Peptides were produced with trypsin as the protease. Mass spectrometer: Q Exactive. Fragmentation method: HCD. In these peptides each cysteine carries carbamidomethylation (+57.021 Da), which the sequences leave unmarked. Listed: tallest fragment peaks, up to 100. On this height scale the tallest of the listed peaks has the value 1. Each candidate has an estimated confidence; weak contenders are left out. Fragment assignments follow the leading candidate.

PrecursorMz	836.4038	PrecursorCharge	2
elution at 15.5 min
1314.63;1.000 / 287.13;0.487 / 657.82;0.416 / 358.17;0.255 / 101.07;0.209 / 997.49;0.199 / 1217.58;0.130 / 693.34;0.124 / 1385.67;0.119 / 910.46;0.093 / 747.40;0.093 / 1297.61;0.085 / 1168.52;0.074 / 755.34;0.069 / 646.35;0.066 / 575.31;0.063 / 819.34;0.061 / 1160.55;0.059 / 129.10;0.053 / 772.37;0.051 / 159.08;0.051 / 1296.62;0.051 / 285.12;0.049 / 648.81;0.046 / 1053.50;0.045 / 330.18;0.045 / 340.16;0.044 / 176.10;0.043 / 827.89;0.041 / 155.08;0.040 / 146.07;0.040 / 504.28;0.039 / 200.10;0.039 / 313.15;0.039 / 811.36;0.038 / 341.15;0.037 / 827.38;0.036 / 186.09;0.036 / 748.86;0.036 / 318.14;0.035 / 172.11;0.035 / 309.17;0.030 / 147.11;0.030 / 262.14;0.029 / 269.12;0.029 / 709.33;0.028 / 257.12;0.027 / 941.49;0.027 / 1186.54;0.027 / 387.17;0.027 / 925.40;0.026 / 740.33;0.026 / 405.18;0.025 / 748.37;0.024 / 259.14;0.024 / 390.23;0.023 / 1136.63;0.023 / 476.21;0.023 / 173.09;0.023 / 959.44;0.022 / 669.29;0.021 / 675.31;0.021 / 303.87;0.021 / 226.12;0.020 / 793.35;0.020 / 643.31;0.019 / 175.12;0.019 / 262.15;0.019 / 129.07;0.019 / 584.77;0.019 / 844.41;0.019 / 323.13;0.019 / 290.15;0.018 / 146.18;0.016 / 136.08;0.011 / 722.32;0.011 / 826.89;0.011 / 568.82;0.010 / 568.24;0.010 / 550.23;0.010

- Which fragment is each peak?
  147.11: y1 +K, 262.14: y2 +N(deam), 390.23: y3 +K, 504.28: y4 +N, 575.31: y5 +A, 646.35: y6 +A, 747.40: y7 +T, 910.46: y8 +Y, 997.49: y9 +S, 1160.55: y10 +Y, 1217.58: y11 +G, 1314.63: y12 +P, 657.82: y12++, 1385.67: y13 +A, 693.34: y13++, 159.08: b2 +TG, 287.13: b3 +Q, 358.17: b4 +A, 675.31: b7 +PGY, 925.40: b9 +SY, 1168.52: b12 +TAA, 129.10: y1-H2O, 1296.62: y12-H2O, 1297.61: y12-NH3, 648.81: y12-H2O++, 748.37: y14-H2O++, 748.86: y14-NH3++, 269.12: b3-H2O, 340.16: b4-H2O, 341.15: b4-NH3, 259.14: a3, 330.18: a4, 827.89: precursor-NH3++, 155.08: PG internal, 172.11: QA-CO internal, 173.09: TA internal, 186.09: GQ internal, 200.10: QA internal, 226.12: APG internal, 257.12: GQA internal, 318.14: PGY internal, 405.18: PGYS internal, 568.24: PGYSY internal, 669.29: PGYSYT internal, 101.07: imm(Q), 136.08: imm(Y)

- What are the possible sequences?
  TGQAPGYSYTAANKN(deam)K 99%